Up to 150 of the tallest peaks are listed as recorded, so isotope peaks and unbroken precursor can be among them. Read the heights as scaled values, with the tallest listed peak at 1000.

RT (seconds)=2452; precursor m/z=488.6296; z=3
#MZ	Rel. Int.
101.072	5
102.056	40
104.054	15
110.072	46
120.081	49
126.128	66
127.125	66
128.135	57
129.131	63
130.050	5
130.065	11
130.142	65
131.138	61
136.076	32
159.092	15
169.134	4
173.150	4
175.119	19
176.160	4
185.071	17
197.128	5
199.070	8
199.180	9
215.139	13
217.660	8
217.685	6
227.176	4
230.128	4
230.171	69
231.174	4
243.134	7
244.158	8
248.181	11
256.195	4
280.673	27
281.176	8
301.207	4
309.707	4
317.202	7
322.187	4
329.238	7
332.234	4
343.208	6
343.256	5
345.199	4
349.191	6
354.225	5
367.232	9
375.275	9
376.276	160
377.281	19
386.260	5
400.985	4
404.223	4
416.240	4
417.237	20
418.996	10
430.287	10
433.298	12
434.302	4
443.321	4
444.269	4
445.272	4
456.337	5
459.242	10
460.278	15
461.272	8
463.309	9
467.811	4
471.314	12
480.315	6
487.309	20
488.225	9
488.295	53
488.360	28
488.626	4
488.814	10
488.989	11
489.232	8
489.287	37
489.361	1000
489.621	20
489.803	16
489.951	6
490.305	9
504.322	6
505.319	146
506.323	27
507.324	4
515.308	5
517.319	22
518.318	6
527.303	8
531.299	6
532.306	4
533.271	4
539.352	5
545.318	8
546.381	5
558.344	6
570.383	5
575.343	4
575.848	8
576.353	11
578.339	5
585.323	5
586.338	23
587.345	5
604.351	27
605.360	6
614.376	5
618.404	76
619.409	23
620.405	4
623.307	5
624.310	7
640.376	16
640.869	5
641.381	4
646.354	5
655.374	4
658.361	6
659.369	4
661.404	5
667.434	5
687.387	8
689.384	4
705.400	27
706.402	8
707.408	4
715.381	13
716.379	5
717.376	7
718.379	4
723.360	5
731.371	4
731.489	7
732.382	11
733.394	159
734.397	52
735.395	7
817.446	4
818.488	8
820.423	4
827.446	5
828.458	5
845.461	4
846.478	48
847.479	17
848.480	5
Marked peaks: y1 = 376.276, y2 = 505.319, y3 = 618.404, y3(2+) = 309.707, y4 = 731.489, b1 = 317.202, b2 = 430.287, b3 = 517.319, b4 = 604.351, b5 = 733.394, b6 = 846.478, y2-H2O = 487.309, y2-H2O(2+) = 244.158, b4-H2O = 586.338, b5-H2O = 715.381, a4 = 576.353, a5 = 705.400, a6 = 818.488, internal IL-CO = 199.180, internal EI-CO = 215.139, internal IL = 227.176, internal EI = 243.134, imm(E) = 102.056, tag ion = 230.171, reporter ion = 126.128, reporter ion = 127.125, reporter ion = 128.135, reporter ion = 129.131, reporter ion = 130.142, reporter ion = 131.138, tag ion iso1 = 231.174, y1 iso1 = 377.281, y2 iso1 = 506.323, y2 iso2 = 507.324, b3 iso1 = 518.318, b4-H2O iso1 = 587.345, b4 iso1 = 605.360, y3 iso1 = 619.409, a5 iso1 = 706.402, a5 iso2 = 707.408, b5-H2O iso1 = 716.379, b5 iso1 = 734.397, b5 iso2 = 735.395, b6 iso1 = 847.479, b6 iso2 = 848.480
Peptide: [TMT6plex]-SLSSEILEK[TMT6plex]
Match probability: 99%
Alternatives: -
Modified residues: a TMT 6/10/11-plex tag on the N-terminus and a TMT 6/10/11-plex tag on K9 | Formula: C59[13C]8H116N12[15N]2O21 | Backbone bonds with an ion: 8 of 8 | Observed mass: 1462.867 Da | Order not shown by the fragments: none

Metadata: Derived from Rattus norvegicus. Conditions of this sample: material: adenohypophysis; multiplexed conditions: negative control and GnRH (gonadorelin) treated. Digest: trypsin. Spectra were acquired by HCD fragmentation; the instrument was Q Exactive HF.